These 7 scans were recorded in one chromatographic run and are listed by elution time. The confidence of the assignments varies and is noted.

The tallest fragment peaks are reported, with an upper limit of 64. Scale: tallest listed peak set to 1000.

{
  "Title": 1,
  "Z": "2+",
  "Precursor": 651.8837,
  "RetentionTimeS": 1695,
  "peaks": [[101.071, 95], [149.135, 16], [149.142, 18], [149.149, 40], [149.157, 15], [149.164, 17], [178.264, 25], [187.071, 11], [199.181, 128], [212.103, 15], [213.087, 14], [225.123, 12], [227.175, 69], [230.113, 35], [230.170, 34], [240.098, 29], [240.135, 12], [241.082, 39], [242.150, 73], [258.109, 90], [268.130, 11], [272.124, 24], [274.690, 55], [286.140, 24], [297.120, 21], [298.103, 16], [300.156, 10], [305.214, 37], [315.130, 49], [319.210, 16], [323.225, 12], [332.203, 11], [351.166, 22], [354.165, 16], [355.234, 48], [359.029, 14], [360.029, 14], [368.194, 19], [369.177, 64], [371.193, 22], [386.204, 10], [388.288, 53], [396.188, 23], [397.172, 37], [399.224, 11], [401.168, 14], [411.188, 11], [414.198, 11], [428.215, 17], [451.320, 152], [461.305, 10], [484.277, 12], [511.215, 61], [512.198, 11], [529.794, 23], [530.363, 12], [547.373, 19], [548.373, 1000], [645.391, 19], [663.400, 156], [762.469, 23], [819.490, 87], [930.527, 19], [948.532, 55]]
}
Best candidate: ILQEGVDPK(tmtpro) [near certain]
Peak identities:
451.320: y1
548.373: y2
663.400: y3
762.469: y4
819.490: y5
948.532: y6
227.175: b2
355.234: b3
484.277: b4
530.363: y2-H2O
645.391: y3-H2O
930.527: y6-H2O
529.794: y7-H2O^2
199.181: a2
187.071: int(EG)
213.087: int(DP)
230.113: int(QE-CO)
240.098: int(QE-H2O)
242.150: int(LQ)
258.109: int(QE)
268.130: int(EGV-H2O)
272.124: int(GVD)
286.140: int(EGV)
297.120: int(QEG-H2O)
315.130: int(QEG)
369.177: int(GVDP)
371.193: int(LQE)
401.168: int(EGVD)
414.198: int(QEGV)
428.215: int(LQEG)
101.071: immonium Q
305.214: tag ion

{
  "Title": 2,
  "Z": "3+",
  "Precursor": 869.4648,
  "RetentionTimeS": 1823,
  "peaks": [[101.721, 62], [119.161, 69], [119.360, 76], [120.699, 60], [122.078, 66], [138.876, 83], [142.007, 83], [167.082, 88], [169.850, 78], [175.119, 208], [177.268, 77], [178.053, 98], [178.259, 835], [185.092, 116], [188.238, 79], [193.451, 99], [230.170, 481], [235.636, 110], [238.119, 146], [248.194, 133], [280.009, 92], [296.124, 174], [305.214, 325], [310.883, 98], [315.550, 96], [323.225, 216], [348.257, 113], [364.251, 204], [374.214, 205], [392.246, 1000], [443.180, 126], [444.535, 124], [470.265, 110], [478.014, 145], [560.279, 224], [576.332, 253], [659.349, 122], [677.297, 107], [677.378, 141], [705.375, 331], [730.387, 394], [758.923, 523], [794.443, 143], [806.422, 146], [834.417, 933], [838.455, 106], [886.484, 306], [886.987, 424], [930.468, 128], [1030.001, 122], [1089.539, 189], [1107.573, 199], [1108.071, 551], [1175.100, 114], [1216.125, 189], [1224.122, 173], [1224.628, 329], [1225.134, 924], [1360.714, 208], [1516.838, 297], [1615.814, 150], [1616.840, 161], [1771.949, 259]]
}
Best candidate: (tmtpro)-SPSQ(deam)EPSAPGK(tmtpro)AEAVGEQAR picked at isotope +1 [very likely]
Peak identities:
175.119: y1
374.214: y3
560.279: y5
659.349: y6
730.387: y7
930.468: y9
1516.838: y12
758.923: y12^2
794.443: y13^2
1771.949: y15
886.484: y15^2
1107.573: y19^2
392.246: b1
576.332: b3
705.375: b4
834.417: b5
1089.539: b8
838.455: b11^2
1216.125: b19^2
1108.071: b17-NH3^2
364.251: a1
677.378: a4
806.422: a5
167.082: int(PS-H2O)
185.092: int(PS)
443.180: int(PSQ(deam)E)
305.214: tag ion
886.987: y15^2+i

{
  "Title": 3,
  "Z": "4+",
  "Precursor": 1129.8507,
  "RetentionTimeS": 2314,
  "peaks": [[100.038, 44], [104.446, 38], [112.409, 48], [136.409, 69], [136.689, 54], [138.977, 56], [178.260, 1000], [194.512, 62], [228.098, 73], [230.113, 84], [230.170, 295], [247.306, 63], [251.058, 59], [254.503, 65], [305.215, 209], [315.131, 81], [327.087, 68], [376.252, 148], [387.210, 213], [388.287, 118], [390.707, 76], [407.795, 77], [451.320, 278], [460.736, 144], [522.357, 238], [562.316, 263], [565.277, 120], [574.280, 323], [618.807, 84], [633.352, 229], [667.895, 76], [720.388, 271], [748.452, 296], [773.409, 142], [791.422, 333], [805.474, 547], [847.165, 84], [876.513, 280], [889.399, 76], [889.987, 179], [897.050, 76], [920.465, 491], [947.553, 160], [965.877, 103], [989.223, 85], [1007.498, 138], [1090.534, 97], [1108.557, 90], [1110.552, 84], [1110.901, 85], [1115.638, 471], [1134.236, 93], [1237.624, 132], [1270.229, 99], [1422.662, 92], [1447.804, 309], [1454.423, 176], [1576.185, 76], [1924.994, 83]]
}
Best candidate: (tmtpro)-AGEASAESTGAADGAAPEEGEAK(tmtpro)K(tmtpro)TEAPAAAGPEAK(tmtpro) picked at isotope +2 [very likely]
Peak identities:
451.320: y1
522.357: y2
748.452: y4
805.474: y5
876.513: y6
947.553: y7
1115.638: y9
376.252: b1
562.316: b3
633.352: b4
720.388: b5
791.422: b6
920.465: b7
1007.498: b8
1422.662: b13
773.409: b6-H2O
1090.534: b9-H2O
230.113: int(ASA)
315.131: int(GAAD)
305.215: tag ion

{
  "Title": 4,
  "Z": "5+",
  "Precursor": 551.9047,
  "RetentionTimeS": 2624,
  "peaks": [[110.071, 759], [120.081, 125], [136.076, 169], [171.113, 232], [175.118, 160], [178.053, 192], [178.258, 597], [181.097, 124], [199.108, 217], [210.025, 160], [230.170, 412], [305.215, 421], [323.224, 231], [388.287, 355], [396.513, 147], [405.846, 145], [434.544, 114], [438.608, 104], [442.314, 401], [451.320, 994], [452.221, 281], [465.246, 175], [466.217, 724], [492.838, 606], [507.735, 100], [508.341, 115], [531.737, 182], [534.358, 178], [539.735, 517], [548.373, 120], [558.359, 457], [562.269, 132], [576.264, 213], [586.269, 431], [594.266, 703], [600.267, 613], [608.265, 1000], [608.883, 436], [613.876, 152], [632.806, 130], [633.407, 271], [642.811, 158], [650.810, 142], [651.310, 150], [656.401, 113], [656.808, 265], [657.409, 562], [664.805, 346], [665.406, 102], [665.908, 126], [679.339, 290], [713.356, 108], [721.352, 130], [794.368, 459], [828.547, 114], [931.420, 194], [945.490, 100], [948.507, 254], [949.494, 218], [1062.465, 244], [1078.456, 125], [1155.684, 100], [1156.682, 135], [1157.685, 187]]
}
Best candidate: (tmtpro)-C(cam)VDDHM(ox)HLIPTMTK(tmtpro)K(tmtpro) picked at isotope +1 [likely]; else (tmtpro)-C(cam)VDDHMH(ox)LIPTMTK(tmtpro)K(tmtpro) picked at isotope +1 [long shot]; else (tmtpro)-C(cam)VDDHMHLIPTM(ox)TK(tmtpro)K(tmtpro) picked at isotope +1 [long shot]
Peak identities for the leading candidate:
451.320: y1
442.314: y2^2
492.838: y3^2
558.359: y4^2
608.883: y5^2
657.409: y6^2
438.608: y6^3
465.246: b1
679.339: b3
794.368: b4
931.420: b5
466.217: b5^2
1078.456: b6
539.735: b6^2
608.265: b7^2
405.846: b7^3
664.805: b8^2
721.352: b9^2
171.113: int(PT-CO)
181.097: int(PT-H2O)
199.108: int(PT)
534.358: int(TK(tmtpro))
110.071: immonium H
305.215: tag ion

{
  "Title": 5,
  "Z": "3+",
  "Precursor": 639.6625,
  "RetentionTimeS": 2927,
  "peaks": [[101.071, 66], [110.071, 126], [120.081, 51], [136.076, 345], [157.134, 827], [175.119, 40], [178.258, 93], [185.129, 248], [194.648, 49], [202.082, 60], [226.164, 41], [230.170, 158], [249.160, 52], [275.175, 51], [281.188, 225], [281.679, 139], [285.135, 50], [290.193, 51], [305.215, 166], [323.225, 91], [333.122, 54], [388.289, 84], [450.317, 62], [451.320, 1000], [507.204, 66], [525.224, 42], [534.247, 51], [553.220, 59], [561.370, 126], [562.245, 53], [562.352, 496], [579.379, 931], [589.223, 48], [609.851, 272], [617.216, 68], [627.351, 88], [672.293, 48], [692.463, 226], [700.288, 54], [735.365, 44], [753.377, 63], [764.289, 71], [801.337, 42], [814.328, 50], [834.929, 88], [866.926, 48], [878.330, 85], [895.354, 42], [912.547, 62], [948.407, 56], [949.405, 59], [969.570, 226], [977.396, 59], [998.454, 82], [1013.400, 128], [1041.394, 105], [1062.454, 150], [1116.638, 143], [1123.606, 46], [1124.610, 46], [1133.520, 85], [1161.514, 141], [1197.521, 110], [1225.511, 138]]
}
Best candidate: ALSNM(ox)MHFGGYIQK(tmtpro) [toss-up]; else ALSNMM(ox)HFGGYIQK(tmtpro) [toss-up]
Peak identities for the leading candidate:
451.320: y1
226.164: y1^2
579.379: y2
290.193: y2^2
692.463: y3
912.547: y5
969.570: y6
1116.638: y7
627.351: y8^2
866.926: y12^2
185.129: b2
801.337: b7
948.407: b8
1062.454: b10
1225.511: b11
561.370: y2-H2O
562.352: y2-NH3
281.679: y2-NH3^2
834.929: y12-CH4SO^2
998.454: b10-CH4SO
1161.514: b11-CH4SO
157.134: a2
1197.521: a11
202.082: int(SN)
285.135: int(HF)
101.071: immonium Q
110.071: immonium H
120.081: immonium F
136.076: immonium Y
305.215: tag ion
949.405: b8+i

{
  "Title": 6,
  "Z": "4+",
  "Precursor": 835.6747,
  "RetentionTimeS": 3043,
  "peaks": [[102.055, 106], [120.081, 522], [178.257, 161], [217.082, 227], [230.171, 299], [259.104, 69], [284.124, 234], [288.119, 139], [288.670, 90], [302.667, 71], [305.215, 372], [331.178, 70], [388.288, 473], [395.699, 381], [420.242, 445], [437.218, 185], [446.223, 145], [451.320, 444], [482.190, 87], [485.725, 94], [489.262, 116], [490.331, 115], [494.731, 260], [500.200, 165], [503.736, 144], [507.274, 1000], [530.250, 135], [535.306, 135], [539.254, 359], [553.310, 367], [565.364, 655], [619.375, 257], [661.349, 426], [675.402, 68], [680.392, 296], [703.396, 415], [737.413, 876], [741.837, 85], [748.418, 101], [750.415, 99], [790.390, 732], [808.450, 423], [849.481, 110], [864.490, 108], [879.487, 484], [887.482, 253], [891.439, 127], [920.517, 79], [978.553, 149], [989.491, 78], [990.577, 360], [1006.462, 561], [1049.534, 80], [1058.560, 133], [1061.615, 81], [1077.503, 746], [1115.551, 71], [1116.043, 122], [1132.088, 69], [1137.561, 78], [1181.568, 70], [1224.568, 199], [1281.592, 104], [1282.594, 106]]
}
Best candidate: (tmtpro)-DSPGETDAFGNSEGK(tmtpro)EMVAAGDNK(tmtpro) picked at isotope +1 [very likely]; else (tmtpro)-DSPGETDAFGN(deam)SEGK(tmtpro)EMVAAGDNK(tmtpro) [long shot]
Peak identities for the leading candidate:
451.320: y1
565.364: y2
680.392: y3
737.413: y4
808.450: y5
879.487: y6
978.553: y7
864.490: y11^2
420.242: b1
507.274: b2
661.349: b4
790.390: b5
891.439: b6
1006.462: b7
1077.503: b8
1224.568: b9
1281.592: b10
1115.551: b16^2
1049.534: y15-NH3^2
489.262: b2-H2O
217.082: int(TD)
259.104: int(GNS)
284.124: int(PGE)
288.119: int(GET)
490.331: int(GK(tmtpro))
500.200: int(PGETD)
619.375: int(EGK(tmtpro))
748.418: int(EGK(tmtpro)E)
750.415: int(GK(tmtpro)EM)
102.055: immonium E
120.081: immonium F
305.215: tag ion
1282.594: b10+i

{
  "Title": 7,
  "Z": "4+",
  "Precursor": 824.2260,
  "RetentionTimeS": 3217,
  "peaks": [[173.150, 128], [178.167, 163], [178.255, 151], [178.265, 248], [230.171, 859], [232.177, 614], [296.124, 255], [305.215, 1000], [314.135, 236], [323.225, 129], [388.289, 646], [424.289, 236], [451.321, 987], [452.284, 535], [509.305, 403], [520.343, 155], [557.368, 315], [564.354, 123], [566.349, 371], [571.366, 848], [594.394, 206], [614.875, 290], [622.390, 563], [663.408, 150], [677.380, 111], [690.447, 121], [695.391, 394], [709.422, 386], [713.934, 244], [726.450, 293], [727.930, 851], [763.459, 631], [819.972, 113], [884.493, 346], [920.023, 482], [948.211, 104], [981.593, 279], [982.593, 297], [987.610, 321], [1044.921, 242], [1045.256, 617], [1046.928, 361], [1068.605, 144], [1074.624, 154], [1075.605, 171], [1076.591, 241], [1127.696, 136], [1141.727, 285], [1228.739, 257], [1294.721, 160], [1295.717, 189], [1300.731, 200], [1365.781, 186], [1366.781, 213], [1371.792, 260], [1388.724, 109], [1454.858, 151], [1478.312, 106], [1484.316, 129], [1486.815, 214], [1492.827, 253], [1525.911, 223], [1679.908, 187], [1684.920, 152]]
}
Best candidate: (tmtpro)-FGLSK(tmtpro)PSEPSEPTVTK(tmtpro)EDK(tmtpro) picked at isotope +1 [near certain]
Peak identities:
451.321: y1
566.349: y2
695.391: y3
1127.696: y4
564.354: y4^2
1228.739: y5
614.875: y5^2
1525.911: y8
763.459: y8^2
920.023: y11^2
1076.591: y14^2
452.284: b1
509.305: b2
622.390: b3
709.422: b4
1141.727: b5
571.366: b5^2
663.408: b7^2
1454.858: b8
727.930: b8^2
819.972: b10^2
884.493: b11^2
677.380: y3-H2O
424.289: a1
594.394: a3
296.124: int(PSE-H2O)
314.135: int(PSE)
520.343: int(SK(tmtpro))
690.447: int(GLSK(tmtpro))
305.215: tag ion

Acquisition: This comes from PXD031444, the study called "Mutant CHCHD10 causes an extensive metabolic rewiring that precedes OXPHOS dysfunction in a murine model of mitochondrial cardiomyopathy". Sample source (organism): Mus musculus. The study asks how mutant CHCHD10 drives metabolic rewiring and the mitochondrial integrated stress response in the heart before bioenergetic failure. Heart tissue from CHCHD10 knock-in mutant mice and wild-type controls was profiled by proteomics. Heart tissue was minced, homogenized and lysed in 9 M urea, 50 mM Tris pH 8 with phosphatase and protease inhibitors. LC-MS/MS was run on an Orbitrap Fusion Lumos. Proteolysis: trypsin. Spectra from Orbitrap Fusion Lumos, fragmentation method HCD.